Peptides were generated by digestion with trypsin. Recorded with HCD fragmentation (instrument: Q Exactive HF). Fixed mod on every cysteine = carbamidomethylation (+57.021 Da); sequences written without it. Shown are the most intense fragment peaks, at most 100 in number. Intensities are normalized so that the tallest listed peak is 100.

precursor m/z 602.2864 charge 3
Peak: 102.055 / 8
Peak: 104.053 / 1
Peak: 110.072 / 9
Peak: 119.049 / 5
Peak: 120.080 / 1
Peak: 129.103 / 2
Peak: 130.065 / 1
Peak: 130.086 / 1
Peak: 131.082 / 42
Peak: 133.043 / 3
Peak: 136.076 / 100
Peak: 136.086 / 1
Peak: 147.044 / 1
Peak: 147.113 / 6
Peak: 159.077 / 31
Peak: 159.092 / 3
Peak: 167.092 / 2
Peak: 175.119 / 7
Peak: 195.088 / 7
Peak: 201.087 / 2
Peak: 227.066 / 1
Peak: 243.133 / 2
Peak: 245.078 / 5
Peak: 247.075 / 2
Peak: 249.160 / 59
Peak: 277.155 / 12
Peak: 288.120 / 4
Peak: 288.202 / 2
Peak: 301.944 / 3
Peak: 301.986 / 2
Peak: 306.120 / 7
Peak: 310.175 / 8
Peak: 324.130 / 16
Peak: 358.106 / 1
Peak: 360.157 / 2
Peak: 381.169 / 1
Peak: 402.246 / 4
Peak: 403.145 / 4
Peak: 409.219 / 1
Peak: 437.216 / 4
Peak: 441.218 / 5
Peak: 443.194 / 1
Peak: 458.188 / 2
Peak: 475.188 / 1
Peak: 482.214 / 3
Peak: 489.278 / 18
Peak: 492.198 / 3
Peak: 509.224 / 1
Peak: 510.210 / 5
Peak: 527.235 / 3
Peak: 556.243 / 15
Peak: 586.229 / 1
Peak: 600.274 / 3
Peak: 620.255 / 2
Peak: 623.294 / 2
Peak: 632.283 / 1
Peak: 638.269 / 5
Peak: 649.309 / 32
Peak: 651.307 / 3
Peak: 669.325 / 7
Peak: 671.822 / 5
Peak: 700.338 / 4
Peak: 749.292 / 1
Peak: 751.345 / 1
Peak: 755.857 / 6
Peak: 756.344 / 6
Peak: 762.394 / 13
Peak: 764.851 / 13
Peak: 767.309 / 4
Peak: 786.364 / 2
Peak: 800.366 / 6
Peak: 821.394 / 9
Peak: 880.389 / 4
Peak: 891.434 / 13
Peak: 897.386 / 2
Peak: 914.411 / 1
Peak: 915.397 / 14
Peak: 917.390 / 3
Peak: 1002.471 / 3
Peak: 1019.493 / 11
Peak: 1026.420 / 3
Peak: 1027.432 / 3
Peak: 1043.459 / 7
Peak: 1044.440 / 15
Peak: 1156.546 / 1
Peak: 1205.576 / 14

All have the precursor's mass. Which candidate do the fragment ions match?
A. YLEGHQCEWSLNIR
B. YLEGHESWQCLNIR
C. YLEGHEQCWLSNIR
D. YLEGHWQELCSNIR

The answer is D.

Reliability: 0.99
Annotation: y1 at 175.119, y2 at 288.202, y3 at 402.246, y4 at 489.278, y5 at 649.309, y6 at 762.394, y7 at 891.434, y8 at 1019.493, y9 at 1205.576, y10++ at 671.822, y11++ at 700.338, y12++ at 764.851, y13++ at 821.394, b2 at 277.155, b5 at 600.274, b6 at 786.364, b7 at 914.411, b8 at 1043.459, b9 at 1156.546, y5-NH3 at 632.283, y7-H2O++ at 437.216, y8-NH3 at 1002.471, y12-NH3++ at 756.344, b7-NH3 at 897.386, a2 at 249.160, int(GH-CO) at 167.092, int(GH) at 195.088, int(LE) at 243.133, int(EGH-H2O) at 306.120, int(EGH) at 324.130, int(GHW) at 381.169, int(GHWQ) at 509.224, int(EGHW) at 510.210, imm. E at 102.055, imm. H at 110.072, imm. C(cam) at 133.043, imm. Y at 136.076, imm. W at 159.092